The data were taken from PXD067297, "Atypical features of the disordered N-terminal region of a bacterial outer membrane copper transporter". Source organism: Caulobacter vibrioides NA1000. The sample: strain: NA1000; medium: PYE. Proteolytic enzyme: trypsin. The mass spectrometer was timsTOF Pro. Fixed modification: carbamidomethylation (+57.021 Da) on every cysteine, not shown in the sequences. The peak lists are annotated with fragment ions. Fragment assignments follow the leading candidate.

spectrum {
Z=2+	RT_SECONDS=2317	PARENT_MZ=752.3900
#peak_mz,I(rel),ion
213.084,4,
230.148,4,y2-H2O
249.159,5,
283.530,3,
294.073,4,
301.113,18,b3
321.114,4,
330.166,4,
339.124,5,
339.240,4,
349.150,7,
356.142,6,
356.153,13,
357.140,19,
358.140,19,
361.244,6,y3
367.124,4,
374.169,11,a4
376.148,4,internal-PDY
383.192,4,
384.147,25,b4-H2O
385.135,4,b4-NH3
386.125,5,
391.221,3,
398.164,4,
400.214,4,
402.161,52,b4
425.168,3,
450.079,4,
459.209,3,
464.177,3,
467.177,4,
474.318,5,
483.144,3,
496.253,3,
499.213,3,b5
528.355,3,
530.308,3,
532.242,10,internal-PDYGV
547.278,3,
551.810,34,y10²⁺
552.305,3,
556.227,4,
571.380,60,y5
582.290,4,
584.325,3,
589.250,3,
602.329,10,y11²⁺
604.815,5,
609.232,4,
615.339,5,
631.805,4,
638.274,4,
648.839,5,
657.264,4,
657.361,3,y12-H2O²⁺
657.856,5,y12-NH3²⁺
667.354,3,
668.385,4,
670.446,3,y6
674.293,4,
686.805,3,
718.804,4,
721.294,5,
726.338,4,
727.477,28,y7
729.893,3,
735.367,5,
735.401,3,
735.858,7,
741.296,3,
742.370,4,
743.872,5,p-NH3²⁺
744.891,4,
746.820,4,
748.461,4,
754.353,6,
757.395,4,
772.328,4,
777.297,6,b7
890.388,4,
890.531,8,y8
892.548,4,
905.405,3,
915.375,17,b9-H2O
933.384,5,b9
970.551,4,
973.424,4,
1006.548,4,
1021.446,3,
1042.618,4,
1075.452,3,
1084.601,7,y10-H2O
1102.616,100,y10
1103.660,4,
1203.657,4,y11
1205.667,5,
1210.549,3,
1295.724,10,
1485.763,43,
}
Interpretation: GDQTPDYGVPLLTK - firm, 99%
Modified residues: none; Molecular formula: C67H106N16O23; Precursor mass error: +2.5 ppm; Intensity explained: 53%; Bond coverage: 8 of 13; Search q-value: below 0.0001; From protein: TonB-dependent receptor (CCNA_00028, A0A0H3C5S7); Residues: 265-278; Species: Caulobacter vibrioides; Neutral mass: 1502.765 Da; Specificity: one end was not made by the enzyme; Residues whose order the peaks leave open: G1-Q3, P10-L11, L12-K14